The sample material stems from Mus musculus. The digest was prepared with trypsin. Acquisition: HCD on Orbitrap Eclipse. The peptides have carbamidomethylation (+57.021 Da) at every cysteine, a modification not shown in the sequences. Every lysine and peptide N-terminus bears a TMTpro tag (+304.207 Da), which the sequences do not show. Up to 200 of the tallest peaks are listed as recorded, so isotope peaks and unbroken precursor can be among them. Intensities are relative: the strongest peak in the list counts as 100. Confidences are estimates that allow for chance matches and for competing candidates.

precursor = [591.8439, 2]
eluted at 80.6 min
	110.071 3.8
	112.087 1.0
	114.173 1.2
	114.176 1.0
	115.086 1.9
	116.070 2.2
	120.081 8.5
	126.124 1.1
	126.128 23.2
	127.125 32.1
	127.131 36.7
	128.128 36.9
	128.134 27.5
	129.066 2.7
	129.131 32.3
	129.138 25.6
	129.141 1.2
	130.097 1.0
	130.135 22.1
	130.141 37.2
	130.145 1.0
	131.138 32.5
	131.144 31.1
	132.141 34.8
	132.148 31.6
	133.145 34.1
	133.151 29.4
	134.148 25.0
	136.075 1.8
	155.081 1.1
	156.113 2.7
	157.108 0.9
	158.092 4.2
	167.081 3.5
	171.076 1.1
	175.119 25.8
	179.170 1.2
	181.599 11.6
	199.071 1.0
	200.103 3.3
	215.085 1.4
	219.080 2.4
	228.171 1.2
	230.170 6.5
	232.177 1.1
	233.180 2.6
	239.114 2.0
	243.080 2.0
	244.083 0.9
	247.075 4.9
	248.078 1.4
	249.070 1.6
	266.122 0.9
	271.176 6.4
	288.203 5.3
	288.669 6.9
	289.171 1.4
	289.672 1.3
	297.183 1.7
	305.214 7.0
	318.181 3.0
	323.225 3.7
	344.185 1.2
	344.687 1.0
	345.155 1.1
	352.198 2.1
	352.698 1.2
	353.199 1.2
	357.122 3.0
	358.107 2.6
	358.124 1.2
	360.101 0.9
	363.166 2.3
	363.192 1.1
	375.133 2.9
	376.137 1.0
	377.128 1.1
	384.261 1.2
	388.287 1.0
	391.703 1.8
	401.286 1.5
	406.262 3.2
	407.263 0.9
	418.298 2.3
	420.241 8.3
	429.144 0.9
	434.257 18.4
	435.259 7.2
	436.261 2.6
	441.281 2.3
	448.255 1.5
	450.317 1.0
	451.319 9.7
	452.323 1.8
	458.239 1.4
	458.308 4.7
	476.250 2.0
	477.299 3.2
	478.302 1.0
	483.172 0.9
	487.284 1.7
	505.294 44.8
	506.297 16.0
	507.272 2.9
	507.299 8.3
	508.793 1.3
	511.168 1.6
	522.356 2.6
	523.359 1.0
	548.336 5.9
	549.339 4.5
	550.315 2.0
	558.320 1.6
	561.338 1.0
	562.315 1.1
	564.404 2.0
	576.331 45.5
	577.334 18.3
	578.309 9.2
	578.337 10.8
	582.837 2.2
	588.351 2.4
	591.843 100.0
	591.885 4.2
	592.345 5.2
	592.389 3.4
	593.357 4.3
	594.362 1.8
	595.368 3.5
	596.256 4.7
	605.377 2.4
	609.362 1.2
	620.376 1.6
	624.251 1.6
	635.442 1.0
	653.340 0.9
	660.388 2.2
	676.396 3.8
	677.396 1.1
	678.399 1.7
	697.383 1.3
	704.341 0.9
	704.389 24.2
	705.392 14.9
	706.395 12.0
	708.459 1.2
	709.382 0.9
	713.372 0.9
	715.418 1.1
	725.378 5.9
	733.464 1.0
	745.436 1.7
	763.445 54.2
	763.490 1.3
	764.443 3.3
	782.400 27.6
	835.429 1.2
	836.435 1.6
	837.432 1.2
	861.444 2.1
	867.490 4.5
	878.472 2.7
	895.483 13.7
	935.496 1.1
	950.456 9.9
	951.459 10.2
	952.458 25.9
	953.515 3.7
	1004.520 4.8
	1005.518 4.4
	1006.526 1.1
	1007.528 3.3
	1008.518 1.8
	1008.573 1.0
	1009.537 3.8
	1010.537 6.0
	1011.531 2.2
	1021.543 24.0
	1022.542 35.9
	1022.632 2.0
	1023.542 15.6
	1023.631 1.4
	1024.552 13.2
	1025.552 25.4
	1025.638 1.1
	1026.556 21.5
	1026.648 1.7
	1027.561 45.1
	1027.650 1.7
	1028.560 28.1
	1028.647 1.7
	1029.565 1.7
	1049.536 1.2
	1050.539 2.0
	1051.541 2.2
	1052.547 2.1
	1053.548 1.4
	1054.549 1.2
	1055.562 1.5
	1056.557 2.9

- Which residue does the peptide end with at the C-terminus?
  R, that is, arginine.

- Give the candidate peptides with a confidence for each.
  * DSAFGLLR	99%

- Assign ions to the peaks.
  112.087 = R-NH3 immonium; 120.081 = F immonium; 126.124 = reporter ion; 126.128 = reporter ion; 127.125 = reporter ion; 127.131 = reporter ion; 128.128 = reporter ion; 128.134 = reporter ion; 129.131 = reporter ion; 129.138 = reporter ion; 129.141 = reporter ion; 130.135 = reporter ion; 130.141 = reporter ion; 130.145 = reporter ion; 131.138 = reporter ion; 131.144 = reporter ion; 132.141 = reporter ion; 132.148 = reporter ion; 133.145 = reporter ion; 133.151 = reporter ion; 134.148 = reporter ion; 157.108 = y1-H2O; 158.092 = y1-NH3; 175.119 = y1; 271.176 = y2-NH3; 288.203 = y2; 305.214 = whole tag; 318.181 = int FGL; 363.166 = int SAFG; 384.261 = y3-NH3; 401.286 = y3; 420.241 = b1; 441.281 = y4-NH3; 458.308 = y4; 507.272 = b2; 550.315 = a3; 578.309 = b3; 582.837 = p-H2O^2+; 588.351 = y5-NH3; 591.843 = p^2+; 592.345 = p^2+ iso1; 605.377 = y5; 697.383 = a4; 725.378 = b4; 745.436 = y7-H2O; 763.445 = y7; 764.443 = y7 iso1; 782.400 = b5; 867.490 = a6; 895.483 = b6; 1008.573 = b7

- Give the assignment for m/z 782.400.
  The annotation at m/z 782.400 is b5, which stands for the first 5 residues (DSAFG), charge 1+.

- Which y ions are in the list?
  y1, y2, y3, y4, y5 and y7.

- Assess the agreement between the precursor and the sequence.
  Theory gives m/z 591.8437; the error is then +0.3 ppm.